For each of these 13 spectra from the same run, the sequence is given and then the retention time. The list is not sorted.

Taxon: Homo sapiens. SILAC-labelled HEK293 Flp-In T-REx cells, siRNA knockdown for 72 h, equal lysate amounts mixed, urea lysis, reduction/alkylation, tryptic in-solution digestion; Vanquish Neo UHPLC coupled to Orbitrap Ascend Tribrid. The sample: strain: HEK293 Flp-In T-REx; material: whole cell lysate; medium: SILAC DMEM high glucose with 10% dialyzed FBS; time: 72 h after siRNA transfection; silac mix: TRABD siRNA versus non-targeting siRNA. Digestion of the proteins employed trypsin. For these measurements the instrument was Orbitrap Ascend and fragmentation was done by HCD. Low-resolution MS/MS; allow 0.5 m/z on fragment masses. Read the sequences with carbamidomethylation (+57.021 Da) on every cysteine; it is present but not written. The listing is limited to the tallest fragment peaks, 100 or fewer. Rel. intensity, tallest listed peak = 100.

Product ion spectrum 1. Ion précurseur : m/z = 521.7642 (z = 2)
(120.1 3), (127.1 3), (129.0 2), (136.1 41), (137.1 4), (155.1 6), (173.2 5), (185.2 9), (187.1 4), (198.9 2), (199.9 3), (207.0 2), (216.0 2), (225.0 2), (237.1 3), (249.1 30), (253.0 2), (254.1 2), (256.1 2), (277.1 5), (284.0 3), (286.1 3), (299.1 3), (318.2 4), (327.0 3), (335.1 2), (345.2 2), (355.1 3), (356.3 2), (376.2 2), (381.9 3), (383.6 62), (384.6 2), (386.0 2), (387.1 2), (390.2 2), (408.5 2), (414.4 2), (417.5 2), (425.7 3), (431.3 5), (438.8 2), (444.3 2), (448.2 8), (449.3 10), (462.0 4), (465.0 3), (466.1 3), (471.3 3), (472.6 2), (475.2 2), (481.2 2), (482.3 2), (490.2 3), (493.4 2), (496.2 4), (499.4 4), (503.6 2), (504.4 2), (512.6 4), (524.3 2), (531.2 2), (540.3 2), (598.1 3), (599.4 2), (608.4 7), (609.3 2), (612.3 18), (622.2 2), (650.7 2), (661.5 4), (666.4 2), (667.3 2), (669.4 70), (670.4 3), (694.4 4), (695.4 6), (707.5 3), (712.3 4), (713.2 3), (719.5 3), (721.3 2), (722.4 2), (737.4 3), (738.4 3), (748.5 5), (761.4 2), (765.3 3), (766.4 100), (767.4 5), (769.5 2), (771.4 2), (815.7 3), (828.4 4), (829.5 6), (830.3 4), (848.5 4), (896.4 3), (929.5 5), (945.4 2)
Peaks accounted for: y1 +R[+10.0083] (185.2); y3 +YT (449.3); y4 +Y (612.3); y5 +G (669.4); y6 +P (766.4); y6 2+ (383.6); y7 +Y (929.5); b2 +LY (277.1); a2 (249.1); imm Y (136.1); y5 M+1 (670.4); y6 M+1 (767.4)
Candidate peptides:
  LYPGYYTR[+10.0083], probability 99%
RT (min): 31.6

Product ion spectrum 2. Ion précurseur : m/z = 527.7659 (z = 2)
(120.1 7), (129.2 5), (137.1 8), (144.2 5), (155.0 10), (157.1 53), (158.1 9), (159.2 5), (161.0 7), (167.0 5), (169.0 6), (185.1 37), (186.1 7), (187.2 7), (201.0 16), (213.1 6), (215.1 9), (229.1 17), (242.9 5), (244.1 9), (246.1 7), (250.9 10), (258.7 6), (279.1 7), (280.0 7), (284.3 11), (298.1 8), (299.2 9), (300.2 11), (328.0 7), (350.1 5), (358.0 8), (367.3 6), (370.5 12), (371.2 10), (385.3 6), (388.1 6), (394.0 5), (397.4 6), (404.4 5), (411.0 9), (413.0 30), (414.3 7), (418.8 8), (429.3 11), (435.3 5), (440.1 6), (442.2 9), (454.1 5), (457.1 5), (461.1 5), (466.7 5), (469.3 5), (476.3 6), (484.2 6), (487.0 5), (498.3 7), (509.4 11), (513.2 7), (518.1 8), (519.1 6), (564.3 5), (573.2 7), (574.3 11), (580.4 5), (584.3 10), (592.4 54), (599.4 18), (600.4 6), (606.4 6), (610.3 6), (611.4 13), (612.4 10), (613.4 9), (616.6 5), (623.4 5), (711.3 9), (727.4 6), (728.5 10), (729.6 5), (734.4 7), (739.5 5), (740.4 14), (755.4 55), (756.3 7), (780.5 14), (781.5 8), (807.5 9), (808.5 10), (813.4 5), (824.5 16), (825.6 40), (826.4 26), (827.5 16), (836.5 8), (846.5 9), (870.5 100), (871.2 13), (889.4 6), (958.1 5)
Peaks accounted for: y3 +MLR[+10.0083] (429.3); y4 +Y (592.4); y5 +Y (755.4); y6 +D (870.5); b3 +ALD (300.2); y4-H2O (574.3); a2 (157.1); a4 (435.3); y1 or b2 (185.1); y5 M+1 (756.3)
Candidate peptides:
  ALDYYMLR[+10.0083], probability 99%
RT (min): 49.6

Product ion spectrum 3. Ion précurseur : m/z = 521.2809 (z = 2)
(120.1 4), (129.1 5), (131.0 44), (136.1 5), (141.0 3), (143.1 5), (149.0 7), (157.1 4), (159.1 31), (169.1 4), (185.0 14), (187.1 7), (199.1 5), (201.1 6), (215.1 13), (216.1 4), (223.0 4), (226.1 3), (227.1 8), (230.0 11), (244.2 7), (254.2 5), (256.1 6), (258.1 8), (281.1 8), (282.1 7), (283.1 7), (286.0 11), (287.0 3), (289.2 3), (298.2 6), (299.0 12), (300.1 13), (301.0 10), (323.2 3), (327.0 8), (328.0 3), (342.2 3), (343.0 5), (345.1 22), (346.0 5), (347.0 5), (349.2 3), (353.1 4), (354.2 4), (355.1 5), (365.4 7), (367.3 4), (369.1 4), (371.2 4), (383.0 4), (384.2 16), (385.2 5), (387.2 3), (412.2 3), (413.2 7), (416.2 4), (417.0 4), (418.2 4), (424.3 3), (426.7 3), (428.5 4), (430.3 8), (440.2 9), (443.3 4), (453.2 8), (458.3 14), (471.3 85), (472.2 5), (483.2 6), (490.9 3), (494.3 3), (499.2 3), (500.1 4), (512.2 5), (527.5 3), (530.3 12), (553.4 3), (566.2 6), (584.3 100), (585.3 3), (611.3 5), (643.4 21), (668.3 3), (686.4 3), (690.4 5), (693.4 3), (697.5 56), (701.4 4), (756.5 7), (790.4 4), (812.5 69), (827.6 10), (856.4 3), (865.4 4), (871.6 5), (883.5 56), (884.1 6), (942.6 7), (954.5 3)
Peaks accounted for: y1 +R[+10.0083] (185.0); y2 +A (256.1); y3 +Q (384.2); y4 +S (471.3); y5 +I (584.3); y6 +L (697.5); y7 +D (812.5); y8 +A (883.5); y9 +A (954.5); b2 +SA (159.1); b3 +A (230.0); b4 +D (345.1); b5 +L (458.3); y4-H2O (453.2); y8-H2O (865.4); b2-H2O (141.0); b4-H2O (327.0); b5-H2O (440.2); b6-H2O (553.4); a2 (131.0); y3 M+1 (385.2); y4 M+1 (472.2); y5 M+1 (585.3)
Candidate peptides:
  SAADLISQAR[+10.0083], probability 99%
RT (min): 33.2

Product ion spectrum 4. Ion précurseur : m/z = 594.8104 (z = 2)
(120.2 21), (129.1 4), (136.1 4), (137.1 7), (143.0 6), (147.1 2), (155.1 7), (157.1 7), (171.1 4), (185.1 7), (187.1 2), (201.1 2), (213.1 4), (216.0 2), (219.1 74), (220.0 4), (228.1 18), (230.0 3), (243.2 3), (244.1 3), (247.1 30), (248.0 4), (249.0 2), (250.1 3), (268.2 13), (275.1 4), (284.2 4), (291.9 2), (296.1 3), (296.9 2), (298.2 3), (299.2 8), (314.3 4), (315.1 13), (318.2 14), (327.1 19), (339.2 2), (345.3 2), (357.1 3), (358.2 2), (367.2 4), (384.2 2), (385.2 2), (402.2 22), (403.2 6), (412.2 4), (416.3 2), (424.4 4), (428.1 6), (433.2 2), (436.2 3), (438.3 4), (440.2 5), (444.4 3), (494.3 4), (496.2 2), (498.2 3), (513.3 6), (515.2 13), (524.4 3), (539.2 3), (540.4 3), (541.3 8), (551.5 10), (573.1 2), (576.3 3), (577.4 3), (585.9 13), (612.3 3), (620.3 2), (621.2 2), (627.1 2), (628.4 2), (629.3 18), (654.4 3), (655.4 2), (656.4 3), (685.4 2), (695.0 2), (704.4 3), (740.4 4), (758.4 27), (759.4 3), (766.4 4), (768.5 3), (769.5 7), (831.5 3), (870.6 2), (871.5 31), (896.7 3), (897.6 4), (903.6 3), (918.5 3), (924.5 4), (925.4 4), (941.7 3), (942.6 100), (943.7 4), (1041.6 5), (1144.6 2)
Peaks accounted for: y1 +K[+8.0142] (155.1); y2 +C (315.1); y3 +S (402.2); y4 +I (515.2); y5 +N (629.3); y6 +E (758.4); y7 +L (871.5); y8 +A (942.6); y9 +V (1041.6); b2 +FV (247.1); b3 +A (318.2); y1-H2O (137.1); y2-NH3 (298.2); y3-H2O (384.2); y4-NH3 (498.2); y5-NH3 (612.3); y6-H2O (740.4); y8-H2O (924.5); y8-NH3 (925.4); b7-H2O (769.5); a2 (219.1); p-H2O 2+ (585.9); y6 M+1 (759.4); y8 M+1 (943.7)
Candidate peptides:
  FVALENISCK[+8.0142], probability 99%
RT (min): 44.5

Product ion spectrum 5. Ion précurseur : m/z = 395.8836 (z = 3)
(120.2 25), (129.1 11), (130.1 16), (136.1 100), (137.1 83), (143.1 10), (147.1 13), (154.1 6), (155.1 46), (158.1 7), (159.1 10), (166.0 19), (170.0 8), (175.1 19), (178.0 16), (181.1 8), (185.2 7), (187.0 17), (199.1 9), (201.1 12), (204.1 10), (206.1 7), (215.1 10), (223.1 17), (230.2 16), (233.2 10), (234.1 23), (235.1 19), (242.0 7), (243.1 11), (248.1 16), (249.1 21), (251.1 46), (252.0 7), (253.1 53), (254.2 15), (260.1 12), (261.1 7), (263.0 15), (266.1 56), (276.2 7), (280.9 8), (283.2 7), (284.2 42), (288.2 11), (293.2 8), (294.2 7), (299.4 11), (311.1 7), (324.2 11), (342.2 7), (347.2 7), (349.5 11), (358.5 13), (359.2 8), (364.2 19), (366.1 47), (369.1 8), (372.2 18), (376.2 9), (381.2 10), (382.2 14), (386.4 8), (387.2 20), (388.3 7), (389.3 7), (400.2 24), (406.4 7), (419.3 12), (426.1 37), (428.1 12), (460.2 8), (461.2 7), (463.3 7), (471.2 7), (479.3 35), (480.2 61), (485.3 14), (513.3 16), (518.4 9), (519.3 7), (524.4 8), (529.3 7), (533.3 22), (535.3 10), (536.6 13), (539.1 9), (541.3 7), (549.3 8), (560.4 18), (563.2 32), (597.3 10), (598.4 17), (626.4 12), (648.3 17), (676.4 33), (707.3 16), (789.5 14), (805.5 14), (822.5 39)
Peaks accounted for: y1 +K[+8.0142] (155.1); y2 +E (284.2); y4 +YI (560.4); y4 2+ (280.9); y6 +DF (822.5); y7 2+ +H (480.2); b3 +ILH (364.2); b4 +D (479.3); b5 +F (626.4); b6 +Y (789.5); y3 2+ or a2 (199.1); imm F (120.2); imm Y (136.1)
Candidate peptides:
  ILHDFYIEK[+8.0142], probability 99%
RT (min): 42.6

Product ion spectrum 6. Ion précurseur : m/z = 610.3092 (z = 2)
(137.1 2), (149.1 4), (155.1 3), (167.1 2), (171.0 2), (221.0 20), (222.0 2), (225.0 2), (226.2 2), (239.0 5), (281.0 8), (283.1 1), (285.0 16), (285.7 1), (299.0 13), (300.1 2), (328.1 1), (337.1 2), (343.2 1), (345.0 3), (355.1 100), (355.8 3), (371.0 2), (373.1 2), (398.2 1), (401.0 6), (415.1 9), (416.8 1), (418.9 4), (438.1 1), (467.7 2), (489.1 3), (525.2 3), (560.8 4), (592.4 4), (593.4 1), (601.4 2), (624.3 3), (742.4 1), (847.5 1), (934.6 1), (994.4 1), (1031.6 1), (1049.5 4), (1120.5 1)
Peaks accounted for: y1 +K[+8.0142] (155.1); y2 +A (226.2); y6 (624.3); y9 2+ +SSK[+8.0142] (467.7); y10 +D (1049.5); y10 2+ (525.2); y11 2+ +A (560.8); b6 2+ (299.0); b10 (994.4); y8-H2O 2+ (415.1); y3 or b4-H2O (355.1)
Candidate peptides:
  VADSSK[+8.0142]GPDEAK[+8.0142], probability 99%
RT (min): 11.1

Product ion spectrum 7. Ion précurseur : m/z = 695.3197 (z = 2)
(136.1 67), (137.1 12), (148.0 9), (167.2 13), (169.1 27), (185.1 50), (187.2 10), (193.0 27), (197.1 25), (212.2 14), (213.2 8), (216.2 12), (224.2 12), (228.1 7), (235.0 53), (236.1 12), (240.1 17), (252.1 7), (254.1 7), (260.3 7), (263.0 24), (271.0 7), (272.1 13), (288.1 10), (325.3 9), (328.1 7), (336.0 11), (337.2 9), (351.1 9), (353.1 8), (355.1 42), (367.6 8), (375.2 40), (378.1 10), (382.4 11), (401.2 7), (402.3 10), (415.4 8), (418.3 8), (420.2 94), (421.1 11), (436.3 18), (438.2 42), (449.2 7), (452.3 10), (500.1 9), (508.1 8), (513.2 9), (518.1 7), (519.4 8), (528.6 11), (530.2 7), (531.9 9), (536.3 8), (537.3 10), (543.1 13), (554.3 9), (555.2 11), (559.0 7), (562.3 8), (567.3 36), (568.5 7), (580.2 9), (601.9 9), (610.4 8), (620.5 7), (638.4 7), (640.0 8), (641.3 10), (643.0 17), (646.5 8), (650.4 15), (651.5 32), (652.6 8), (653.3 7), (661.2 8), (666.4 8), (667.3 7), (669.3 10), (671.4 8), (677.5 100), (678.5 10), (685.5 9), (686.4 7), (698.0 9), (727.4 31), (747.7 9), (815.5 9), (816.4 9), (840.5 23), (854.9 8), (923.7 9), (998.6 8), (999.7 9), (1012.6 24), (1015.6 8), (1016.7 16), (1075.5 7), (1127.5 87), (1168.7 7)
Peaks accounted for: y1 +R[+10.0083] (185.1); y3 +GI (355.1); y5 +PD (567.3); y6 +C (727.4); y7 +L (840.5); y9 +GD (1012.6); y10 +D (1127.5); b2 +YV (263.0); b3 +D (378.1); y1-H2O (167.2); y4-H2O (452.3); a2 (235.0); y5 M+1 (568.5)
Candidate peptides:
  YVDGDLCPDGIR[+10.0083], probability 99%
RT (min): 39.6

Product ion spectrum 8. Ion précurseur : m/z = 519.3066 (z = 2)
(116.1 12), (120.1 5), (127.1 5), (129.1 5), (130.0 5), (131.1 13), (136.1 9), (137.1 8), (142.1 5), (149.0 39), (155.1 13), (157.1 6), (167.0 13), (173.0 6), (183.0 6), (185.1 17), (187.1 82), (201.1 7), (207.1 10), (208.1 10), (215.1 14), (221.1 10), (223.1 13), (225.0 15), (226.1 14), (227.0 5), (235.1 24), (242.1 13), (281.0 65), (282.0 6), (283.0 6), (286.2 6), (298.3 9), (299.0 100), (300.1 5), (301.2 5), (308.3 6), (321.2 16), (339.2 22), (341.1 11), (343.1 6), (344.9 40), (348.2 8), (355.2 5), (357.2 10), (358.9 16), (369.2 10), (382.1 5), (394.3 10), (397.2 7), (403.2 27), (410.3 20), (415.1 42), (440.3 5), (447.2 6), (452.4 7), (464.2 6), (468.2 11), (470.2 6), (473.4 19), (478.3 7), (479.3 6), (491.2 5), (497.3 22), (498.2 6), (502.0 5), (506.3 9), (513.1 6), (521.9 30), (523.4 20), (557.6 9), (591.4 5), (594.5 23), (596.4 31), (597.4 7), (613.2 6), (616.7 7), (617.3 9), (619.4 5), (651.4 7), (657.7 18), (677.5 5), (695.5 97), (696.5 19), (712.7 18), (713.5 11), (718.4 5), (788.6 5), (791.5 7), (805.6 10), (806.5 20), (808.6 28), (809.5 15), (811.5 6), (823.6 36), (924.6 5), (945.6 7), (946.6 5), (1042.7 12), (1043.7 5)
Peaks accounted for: y1 +K[+8.0142] (155.1); y3 +LA (339.2); y4 +A (410.3); y5 +L (523.4); y6 +A (594.5); y7 +T (695.5); y8 +Q (823.6); b2 +DV (215.1); b3 +Q (343.1); y7-H2O (677.5); y8-H2O (805.6); y8-NH3 (806.5); b5-H2O (497.3); a2 (187.1); y7 M+1 (696.5)
Candidate peptides:
  DVQTALALAK[+8.0142], probability 99%
RT (min): 43.6

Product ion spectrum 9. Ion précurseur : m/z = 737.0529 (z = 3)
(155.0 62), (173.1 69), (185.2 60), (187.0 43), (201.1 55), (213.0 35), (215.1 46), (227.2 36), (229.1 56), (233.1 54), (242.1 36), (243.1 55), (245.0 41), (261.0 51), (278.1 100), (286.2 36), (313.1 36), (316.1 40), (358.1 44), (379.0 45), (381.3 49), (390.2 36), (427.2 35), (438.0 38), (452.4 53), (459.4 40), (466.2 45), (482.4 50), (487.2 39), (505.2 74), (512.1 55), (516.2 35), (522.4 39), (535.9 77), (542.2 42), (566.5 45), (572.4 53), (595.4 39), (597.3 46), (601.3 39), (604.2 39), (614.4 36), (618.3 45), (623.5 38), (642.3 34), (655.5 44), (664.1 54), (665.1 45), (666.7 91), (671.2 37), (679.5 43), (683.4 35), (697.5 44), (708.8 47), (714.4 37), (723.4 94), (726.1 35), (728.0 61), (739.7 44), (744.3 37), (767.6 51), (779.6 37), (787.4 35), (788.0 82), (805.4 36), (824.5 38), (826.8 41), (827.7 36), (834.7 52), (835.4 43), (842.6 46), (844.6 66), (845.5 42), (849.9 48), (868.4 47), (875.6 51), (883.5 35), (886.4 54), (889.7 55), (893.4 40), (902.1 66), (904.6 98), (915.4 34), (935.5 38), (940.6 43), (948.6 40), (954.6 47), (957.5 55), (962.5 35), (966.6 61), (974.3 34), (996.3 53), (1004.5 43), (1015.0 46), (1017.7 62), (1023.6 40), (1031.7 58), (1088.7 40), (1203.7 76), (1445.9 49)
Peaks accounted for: y1 +K[+8.0142] (155.0); y4 +LTL (482.4); y5 +I (595.4); y7 +TA (767.6); y8 +H (904.6); y9 +I (1017.7); y10 +A (1088.7); y11 +D (1203.7); y13 +LE (1445.9); y13 2+ (723.4); y14 2+ +E (788.0); y15 2+ +L (844.6); y16 2+ +D (902.1); y17 2+ +E (966.6); y18 2+ +N (1023.6); b2 +YN (278.1)
Candidate peptides:
  YNEDLELEDAIHTAILTLK[+8.0142], probability 99%
RT (min): 72.7

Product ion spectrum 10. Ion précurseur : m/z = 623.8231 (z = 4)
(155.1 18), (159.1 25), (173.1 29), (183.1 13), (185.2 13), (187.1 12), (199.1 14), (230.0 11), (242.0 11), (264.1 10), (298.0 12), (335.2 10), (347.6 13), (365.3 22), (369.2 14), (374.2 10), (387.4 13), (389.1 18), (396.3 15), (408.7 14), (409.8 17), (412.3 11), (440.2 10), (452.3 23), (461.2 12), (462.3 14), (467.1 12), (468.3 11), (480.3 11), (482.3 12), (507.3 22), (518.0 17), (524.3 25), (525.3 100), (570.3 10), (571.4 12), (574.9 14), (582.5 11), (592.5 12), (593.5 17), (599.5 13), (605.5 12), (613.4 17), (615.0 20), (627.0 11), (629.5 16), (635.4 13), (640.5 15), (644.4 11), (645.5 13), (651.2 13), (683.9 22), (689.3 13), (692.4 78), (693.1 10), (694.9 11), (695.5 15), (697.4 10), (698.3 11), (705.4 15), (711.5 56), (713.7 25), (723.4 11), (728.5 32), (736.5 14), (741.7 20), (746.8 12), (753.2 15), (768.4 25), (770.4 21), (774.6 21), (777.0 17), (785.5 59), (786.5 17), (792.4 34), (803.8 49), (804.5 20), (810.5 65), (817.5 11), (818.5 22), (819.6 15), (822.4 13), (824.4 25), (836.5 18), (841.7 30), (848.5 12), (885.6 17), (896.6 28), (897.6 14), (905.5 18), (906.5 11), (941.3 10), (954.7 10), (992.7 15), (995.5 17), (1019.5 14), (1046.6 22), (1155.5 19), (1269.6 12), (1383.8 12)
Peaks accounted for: y1 +K[+8.0142] (155.1); y3 +PL (365.3); y4 +S (452.3); y5 +F (599.5); y6 +H (736.5); y7 +C (896.6); y8 +V (995.5); y9 +C (1155.5); y10 +N (1269.6); y11 2+ +N (692.4); y13 2+ +SV (785.5); y15 2+ +SI (885.6); b5 (525.3); b7 +PT (723.4); b8 +S (810.5); b5-H2O (507.3); b8-H2O (792.4); b9-H2O (905.5); y7 M+1 (897.6); b9-H2O M+1 (906.5)
Candidate peptides:
  K[+8.0142]GIAFPTSISVNNCVCHFSPLK[+8.0142], probability 99%
RT (min): 63.3

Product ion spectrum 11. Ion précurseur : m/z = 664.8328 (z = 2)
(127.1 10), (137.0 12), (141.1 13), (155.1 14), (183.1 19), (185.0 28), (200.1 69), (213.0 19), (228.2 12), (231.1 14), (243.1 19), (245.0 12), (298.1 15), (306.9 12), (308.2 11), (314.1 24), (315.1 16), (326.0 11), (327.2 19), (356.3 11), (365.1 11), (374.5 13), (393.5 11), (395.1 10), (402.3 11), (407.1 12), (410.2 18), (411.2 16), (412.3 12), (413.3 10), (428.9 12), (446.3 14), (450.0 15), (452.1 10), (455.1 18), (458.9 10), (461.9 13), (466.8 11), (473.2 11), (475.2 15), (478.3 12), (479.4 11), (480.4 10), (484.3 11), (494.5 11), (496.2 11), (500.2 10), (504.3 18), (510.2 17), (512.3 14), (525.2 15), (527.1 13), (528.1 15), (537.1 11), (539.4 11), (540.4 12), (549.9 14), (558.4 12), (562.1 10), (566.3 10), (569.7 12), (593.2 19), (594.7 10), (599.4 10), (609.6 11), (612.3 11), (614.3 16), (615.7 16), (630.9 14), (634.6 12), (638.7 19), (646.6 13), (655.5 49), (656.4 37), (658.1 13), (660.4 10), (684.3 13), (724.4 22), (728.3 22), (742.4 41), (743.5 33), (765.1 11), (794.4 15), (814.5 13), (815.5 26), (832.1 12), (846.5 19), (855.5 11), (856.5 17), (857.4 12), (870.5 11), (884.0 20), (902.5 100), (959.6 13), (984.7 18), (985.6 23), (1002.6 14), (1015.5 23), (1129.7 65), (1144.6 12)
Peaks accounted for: y1 +R[+10.0083] (185.0); y2 +L (298.1); y5 +ANM (614.3); y6 +N (728.3); y7 +S (815.5); y8 +S (902.5); y9 +I (1015.5); y10 +N (1129.7); b2 +AQ (200.1); b3 +N (314.1); b11 (1144.6); b2-NH3 (183.1); b4-NH3 (410.2); b5-H2O (496.2); p-H2O 2+ (655.5)
Candidate peptides:
  AQNISSNANMLR[+10.0083], probability 99%
RT (min): 31.2

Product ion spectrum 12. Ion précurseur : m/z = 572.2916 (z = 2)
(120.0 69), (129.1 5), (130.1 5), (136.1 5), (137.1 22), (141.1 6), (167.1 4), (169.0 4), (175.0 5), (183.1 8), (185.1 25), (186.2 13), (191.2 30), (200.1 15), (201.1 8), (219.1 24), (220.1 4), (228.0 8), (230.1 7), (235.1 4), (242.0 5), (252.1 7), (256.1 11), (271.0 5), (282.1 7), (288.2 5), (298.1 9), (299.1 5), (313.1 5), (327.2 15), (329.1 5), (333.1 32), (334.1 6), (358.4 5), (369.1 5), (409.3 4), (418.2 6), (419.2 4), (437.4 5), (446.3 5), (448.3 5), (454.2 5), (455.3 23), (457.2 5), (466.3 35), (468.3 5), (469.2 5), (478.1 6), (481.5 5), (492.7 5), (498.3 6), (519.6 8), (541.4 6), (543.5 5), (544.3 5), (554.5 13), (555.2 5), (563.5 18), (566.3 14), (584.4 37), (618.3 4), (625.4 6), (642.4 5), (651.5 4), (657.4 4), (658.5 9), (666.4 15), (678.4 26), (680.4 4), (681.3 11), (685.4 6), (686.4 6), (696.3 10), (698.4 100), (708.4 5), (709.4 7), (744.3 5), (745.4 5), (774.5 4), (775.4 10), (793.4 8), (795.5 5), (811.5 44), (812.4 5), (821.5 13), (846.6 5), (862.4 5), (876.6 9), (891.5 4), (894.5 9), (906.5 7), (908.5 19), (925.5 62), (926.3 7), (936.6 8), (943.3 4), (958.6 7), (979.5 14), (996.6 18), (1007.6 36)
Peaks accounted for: y1 +R[+10.0083] (185.1); y2 +A (256.1); y3 +A (327.2); y4 +Q (455.3); y5 +E (584.4); y6 +N (698.4); y7 +L (811.5); y8 +N (925.5); y9 +A (996.6); b2 +FA (219.1); b3 +N (333.1); b4 +L (446.3); y5-H2O (566.3); y6-H2O (680.4); y6-NH3 (681.3); y7-H2O (793.4); y8-NH3 (908.5); y9-NH3 (979.5); a2 (191.2); a4 (418.2); p-H2O 2+ (563.5); y7 M+1 (812.4)
Candidate peptides:
  FANLNEQAAR[+10.0083], probability 99%
RT (min): 27.1

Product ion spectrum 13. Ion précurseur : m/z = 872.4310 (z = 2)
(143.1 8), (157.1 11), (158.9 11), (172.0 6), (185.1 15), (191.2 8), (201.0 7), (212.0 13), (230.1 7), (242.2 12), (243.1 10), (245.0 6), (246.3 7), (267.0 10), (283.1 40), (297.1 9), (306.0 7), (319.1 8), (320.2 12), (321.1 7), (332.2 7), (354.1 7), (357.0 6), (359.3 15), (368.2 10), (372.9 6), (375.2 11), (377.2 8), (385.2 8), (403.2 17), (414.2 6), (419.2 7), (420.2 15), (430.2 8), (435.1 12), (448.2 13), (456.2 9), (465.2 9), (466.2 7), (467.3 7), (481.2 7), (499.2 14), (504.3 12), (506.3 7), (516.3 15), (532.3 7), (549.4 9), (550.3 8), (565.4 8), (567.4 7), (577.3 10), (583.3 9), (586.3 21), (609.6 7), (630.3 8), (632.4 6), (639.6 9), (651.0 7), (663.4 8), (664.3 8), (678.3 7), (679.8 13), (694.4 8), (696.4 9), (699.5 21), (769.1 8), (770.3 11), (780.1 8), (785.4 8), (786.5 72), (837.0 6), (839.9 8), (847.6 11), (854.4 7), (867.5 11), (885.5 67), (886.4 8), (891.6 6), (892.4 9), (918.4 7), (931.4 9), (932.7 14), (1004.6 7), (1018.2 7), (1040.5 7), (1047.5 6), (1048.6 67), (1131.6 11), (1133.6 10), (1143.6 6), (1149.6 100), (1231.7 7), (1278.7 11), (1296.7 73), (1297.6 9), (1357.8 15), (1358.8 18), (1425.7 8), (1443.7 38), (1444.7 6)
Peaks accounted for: y1 +R[+10.0083] (185.1); y2 +G (242.2); y4 +QE (499.2); y5 +S (586.3); y6 +L (699.5); y7 +S (786.5); y8 +V (885.5); y9 +Y (1048.6); y10 +T (1149.6); y11 +F (1296.7); y12 +F (1443.7); y15 2+ +ASA (837.0); b2 +AA (143.1); b3 +S (230.1); b5 +AF (448.2); b7 +FT (696.4); y3-NH3 (354.1); y4-H2O (481.2); y8-H2O (867.5); y10-H2O (1131.6); y11-H2O (1278.7); y12-H2O (1425.7); b4-H2O (283.1); b5-H2O (430.2); b6-H2O (577.3); b7-H2O (678.3); a5 (420.2); a6 (567.4); y8 M+1 (886.4); y11 M+1 (1297.6); y12 M+1 (1444.7)
Candidate peptides:
  AASAFFTYVSLSQEGR[+10.0083], probability 99%
RT (min): 63.4